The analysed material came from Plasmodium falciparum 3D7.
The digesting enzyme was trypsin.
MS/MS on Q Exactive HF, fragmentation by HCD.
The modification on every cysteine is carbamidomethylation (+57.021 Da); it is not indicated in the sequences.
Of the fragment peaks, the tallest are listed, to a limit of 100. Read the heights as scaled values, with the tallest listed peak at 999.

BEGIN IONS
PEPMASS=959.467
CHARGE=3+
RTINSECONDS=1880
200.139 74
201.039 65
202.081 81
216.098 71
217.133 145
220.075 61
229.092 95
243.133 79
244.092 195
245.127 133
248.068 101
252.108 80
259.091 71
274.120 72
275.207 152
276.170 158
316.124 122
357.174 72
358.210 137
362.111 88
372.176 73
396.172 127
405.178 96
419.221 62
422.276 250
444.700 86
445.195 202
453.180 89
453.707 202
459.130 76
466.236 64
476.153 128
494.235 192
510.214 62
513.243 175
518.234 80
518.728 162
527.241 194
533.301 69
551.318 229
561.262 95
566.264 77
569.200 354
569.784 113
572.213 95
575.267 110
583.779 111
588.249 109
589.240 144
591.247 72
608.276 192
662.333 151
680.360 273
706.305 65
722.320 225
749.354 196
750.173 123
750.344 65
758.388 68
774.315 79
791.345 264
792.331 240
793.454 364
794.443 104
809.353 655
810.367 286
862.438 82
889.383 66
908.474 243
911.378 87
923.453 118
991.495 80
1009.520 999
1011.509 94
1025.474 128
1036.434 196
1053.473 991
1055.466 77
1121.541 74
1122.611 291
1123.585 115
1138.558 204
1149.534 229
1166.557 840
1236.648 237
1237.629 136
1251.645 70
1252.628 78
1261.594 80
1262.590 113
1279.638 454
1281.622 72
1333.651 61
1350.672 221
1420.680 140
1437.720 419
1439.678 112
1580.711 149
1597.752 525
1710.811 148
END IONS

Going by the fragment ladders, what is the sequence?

Neutral precursor mass: 2875.379 Da, from m/z 959.467 at charge 3+.

Reading the y ions from the C-terminus, with water plus a proton (19.018) as the start:
y2 275.207: +256.189 = a gap consistent with K + K
y3 422.276: +147.069 = F
y4 551.318: +129.042 = E
y5 680.360: +129.042 = E
y6 793.454: +113.094 = L/I
y7 908.474: +115.020 = D
y8 1009.520: +101.046 = T
y9 1122.611: +113.091 = L/I
y10 1236.648: +114.037 = N
y11 1350.672: +114.024 = N
y12 1437.720: +87.048 = S
y13 1597.752: +160.032 = C(+57.02)
Final y -> MH+: 1278.63 = a gap that this step does not resolve

The b ions, taken from the N-terminus, build up from a proton (1.007):
b2 244.092: +243.085 = a gap (could be D + Q, or E + N, or G + W, in either order)
b3 357.174: +113.082 = L/I
b4 494.235: +137.061 = H
b5 608.276: +114.041 = N
b6 722.320: +114.044 = N
b7 809.353: +87.033 = S
b9 1053.473: +244.120 = a gap (could be F + P, or L/I + M, in either order)
b10 1166.557: +113.084 = L/I
b11 1279.638: +113.081 = L/I
b12 1439.678: +160.040 = C(+57.02)

These singly charged ions give only part of the sequence: {243.085}LHNNS{244.120}LLCSNNLTDLEEF{256.189}. L = Leu or Ile.

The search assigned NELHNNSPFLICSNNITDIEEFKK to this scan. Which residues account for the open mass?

The gap of 243.085 is NE, calculated 243.086.
The gap of 244.120 is PF, calculated 244.121.
The gap of 256.189 is KK, calculated 256.190.
The peptide's calculated mass is 2875.381 Da.

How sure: 0.99
What each peak is: 275.207: y2, 422.276: y3, 551.318: y4, 680.360: y5, 793.454: y6, 908.474: y7, 1009.520: y8, 1122.611: y9, 1236.648: y10, 1350.672: y11, 1437.720: y12, 1597.752: y13, 244.092: b2, 357.174: b3, 494.235: b4, 608.276: b5, 722.320: b6, 809.353: b7, 405.178: b7 2+, 453.707: b8 2+, 1053.473: b9, 527.241: b9 2+, 1166.557: b10, 583.779: b10 2+, 1279.638: b11, 1439.678: b12, 533.301: y4-H2O, 991.495: y8-H2O, 1333.651: y11-NH3, 1420.680: y12-NH3, 1580.711: y13-NH3, 591.247: b5-NH3, 791.345: b7-H2O, 792.331: b7-NH3, 396.172: b7-H2O 2+, 889.383: b8-NH3, 444.700: b8-H2O 2+, 445.195: b8-NH3 2+, 1036.434: b9-NH3, 518.234: b9-H2O 2+, 518.728: b9-NH3 2+, 1149.534: b10-NH3, 575.267: b10-NH3 2+, 216.098: a2, 466.236: a4, 1025.474: a9, 1138.558: a10, 1251.645: a11, 202.081: NS internal, 217.133: PF-CO internal, 220.075: CS-CO internal, 229.092: NN internal, 243.133: EL internal, 245.127: PF internal, 248.068: CS internal, 252.108: HN internal, 259.091: EE internal, 274.120: IC internal, 276.170: FK internal, 316.124: NNS internal, 358.210: PFL internal, 362.111: CSN internal, 372.176: IEE internal, 453.180: HNNS internal, 476.153: CSNN internal